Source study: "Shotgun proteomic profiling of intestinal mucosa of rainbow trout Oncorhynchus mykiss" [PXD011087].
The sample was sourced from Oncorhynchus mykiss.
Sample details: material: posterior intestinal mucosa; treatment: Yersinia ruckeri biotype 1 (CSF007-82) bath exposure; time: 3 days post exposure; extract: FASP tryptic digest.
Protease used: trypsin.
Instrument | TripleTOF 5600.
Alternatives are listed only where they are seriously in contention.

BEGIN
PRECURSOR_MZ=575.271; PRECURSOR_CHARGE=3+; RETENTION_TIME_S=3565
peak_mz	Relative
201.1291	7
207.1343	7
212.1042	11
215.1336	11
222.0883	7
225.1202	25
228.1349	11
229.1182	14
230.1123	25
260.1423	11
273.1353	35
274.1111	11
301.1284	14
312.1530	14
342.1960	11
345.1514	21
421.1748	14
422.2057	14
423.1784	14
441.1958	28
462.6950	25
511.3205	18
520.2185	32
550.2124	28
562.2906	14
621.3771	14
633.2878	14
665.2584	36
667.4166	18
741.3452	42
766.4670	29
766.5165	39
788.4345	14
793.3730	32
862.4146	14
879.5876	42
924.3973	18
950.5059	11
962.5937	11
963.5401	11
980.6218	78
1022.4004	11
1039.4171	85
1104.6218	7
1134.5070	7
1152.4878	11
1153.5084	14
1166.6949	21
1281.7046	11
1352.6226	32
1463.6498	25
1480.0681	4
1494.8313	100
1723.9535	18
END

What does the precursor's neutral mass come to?
The expression (m/z − 1.00728) × 3 evaluates to 1722.791 Da.

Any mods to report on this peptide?
Negative.

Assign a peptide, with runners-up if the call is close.
ELESLIDMKDEMDR
Certainty: near certain

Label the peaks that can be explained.
1039.42 (y8); 741.35 (y12 2+); 665.26 (y5); 1352.62 (y11); 520.22 (y8 2+); 441.20 (b4-H2O); 225.12 (b2-H2O); 1463.65 (y12-H2O); 462.70 (y7 2+); 924.40 (y7); 633.29 (y10 2+); 1022.40 (y8-NH3); 1152.49 (y9); 1134.51 (y9-H2O)

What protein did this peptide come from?
Myosin-9 (GSONMT00017263001, A0A060XMV6), residues 1501 to 1514; number of other genes with the same peptide: 1.